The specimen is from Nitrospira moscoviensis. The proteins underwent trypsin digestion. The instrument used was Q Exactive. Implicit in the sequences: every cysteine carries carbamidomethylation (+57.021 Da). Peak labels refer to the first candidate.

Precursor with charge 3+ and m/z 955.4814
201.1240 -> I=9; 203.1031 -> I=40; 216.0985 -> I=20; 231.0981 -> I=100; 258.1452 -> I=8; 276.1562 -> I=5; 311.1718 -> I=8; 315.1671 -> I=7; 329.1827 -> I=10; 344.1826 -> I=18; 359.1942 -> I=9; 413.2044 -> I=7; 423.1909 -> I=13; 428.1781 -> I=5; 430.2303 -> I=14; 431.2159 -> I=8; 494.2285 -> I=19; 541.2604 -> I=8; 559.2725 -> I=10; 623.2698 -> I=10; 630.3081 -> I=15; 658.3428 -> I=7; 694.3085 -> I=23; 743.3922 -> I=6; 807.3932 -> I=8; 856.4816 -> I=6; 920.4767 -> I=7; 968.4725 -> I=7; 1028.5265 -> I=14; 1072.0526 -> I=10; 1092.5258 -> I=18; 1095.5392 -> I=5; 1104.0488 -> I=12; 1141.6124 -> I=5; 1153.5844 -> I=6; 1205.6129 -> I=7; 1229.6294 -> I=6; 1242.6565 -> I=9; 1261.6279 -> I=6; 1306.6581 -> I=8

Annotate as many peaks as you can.
  276.16 y2
  423.19 y3
  494.23 y4
  623.27 y5
  694.31 y6
  807.39 y7
  920.48 y8
  1092.53 y10
  1205.61 y11
  1306.66 y12
  968.47 y18²⁺
  1104.05 y21²⁺
  1153.58 y22²⁺
  231.10 b2
  344.18 b3
  431.22 b4
  559.27 b5
  658.34 b6
  258.15 y2-H2O
  359.19 y3-CH4SO
  430.23 y4-CH4SO
  630.31 y6-CH4SO
  743.39 y7-CH4SO
  856.48 y8-CH4SO
  1028.53 y10-CH4SO
  1141.61 y11-CH4SO
  1242.66 y12-CH4SO
  1072.05 y21-CH4SO²⁺
  1095.54 y21-NH3²⁺
  413.20 b4-H2O
  541.26 b5-H2O
  203.10 a2
  201.12 int. IS
  216.10 int. SQ
  311.17 int. ISQ-H2O
  315.17 int. SQV
  329.18 int. ISQ

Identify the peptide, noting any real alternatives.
{"TEISQVGTISANNDKTIGDLIAEAM[+15.9949]EK": 0.99}